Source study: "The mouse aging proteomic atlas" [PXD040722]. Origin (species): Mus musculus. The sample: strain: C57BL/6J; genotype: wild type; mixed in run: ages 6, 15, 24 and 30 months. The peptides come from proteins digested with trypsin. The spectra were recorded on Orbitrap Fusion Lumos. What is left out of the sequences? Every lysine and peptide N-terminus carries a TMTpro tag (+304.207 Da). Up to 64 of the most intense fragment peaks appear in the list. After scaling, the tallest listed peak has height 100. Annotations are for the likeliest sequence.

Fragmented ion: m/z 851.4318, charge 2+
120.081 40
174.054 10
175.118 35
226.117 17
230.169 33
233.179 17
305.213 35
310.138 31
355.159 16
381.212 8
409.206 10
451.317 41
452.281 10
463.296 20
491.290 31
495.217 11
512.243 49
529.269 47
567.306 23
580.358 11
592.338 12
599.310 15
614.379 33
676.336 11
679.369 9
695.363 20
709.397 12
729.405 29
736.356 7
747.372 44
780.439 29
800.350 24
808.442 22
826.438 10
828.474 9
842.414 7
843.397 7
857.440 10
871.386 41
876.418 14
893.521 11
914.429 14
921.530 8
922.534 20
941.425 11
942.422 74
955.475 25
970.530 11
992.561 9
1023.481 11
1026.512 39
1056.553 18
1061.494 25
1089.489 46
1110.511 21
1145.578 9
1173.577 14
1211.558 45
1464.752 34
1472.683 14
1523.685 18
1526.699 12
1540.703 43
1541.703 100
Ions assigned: 120.08 -> imm F | 175.12 -> y1 | 305.21 -> tag ion | 355.16 -> internal PQE | 463.30 -> a1 | 491.29 -> b1 | 495.22 -> internal FEAF | 512.24 -> y8 2+ | 529.27 -> y4 | 592.34 -> b2 | 676.34 -> y5 | 679.37 -> b3 | 747.37 -> y6 | 826.44 -> b4 | 842.41 -> precursor-H2O 2+ | 876.42 -> y7 | 955.48 -> b5 | 1023.48 -> y8 | 1026.51 -> b6 | 1110.51 -> y9 | 1145.58 -> a7 | 1173.58 -> b7 | 1211.56 -> y10
Peptide call: WTSFEAFPQER
P(correct): 99%
Modified residues: only the fixed ones; Elemental formula: C73[13C]7H113N17[15N]2O22; From protein: Kelch-like protein 40 (Klhl40, Q9D783); Stretches of unproven order: P8-E10